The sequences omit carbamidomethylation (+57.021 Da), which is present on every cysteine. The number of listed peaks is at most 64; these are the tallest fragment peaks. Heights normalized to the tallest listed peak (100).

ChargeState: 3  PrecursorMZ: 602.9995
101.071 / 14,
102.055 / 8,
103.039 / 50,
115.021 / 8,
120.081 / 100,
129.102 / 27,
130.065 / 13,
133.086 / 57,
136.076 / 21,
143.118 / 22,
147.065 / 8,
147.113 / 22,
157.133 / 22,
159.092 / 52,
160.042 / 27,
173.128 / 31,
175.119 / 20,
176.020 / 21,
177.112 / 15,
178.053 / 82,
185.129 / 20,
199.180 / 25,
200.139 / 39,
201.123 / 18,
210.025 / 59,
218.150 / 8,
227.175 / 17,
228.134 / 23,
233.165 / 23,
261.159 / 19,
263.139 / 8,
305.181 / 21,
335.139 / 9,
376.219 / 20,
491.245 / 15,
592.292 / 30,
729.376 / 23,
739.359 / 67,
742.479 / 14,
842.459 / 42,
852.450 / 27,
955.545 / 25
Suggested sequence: LADKDSVLLLFTDASAK
P(correct): 99%
Close rivals: none
Modifications: none
Formula: C81H135N19O27
Theoretical neutral mass: 1805.9775 Da
Mass error: -0.4 ppm
Bond coverage: 11 of 16
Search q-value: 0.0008
Observed mass: 1805.977 Da
What each peak is:
* 120.08 = imm F
* 129.10 = y1-H2O
* 147.11 = y1
* 157.13 = a2
* 185.13 = b2
* 199.18 = internal-LL-CO
* 200.14 = y2-H2O
* 201.12 = y2-NH3
* 218.15 = y2
* 227.18 = internal-LL
* 233.17 = internal-LF-CO
* 261.16 = internal-LF
* 263.14 = b5-H2O++
* 305.18 = y3
* 376.22 = y4
* 491.25 = y5
* 592.29 = y6
* 729.38 = b7
* 739.36 = y7
* 842.46 = b8
* 852.45 = y8
* 955.55 = b9

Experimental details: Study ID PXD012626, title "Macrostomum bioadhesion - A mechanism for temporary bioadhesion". Sample source (organism): Macrostomum lignano. Experimental condition: strain: DV1; material: adhesive footprints. Digestion enzyme: trypsin. These are HCD spectra acquired on Q Exactive.